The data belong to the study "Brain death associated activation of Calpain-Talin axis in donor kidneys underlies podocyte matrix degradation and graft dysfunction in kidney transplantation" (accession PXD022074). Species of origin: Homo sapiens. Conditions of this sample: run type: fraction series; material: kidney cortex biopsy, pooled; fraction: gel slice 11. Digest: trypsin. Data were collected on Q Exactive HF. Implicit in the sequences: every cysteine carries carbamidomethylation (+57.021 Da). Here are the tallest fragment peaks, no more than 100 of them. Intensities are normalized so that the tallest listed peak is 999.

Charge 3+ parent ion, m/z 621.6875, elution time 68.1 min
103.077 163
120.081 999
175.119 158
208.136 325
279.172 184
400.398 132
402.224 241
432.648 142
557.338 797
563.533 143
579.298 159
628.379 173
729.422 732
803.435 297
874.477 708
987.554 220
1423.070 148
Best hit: (+26)-VLAEHGVAALFTAPTAIR - 0.35
Measured neutral mass: 1862.041 Da
Ions assigned:
F immonium	120.081
y5+	557.338
y7+	729.422
b9+	874.477
b8+	803.435
b8++	402.224
b10+	987.554
y5++	279.172
y6+	628.379
y1+	175.119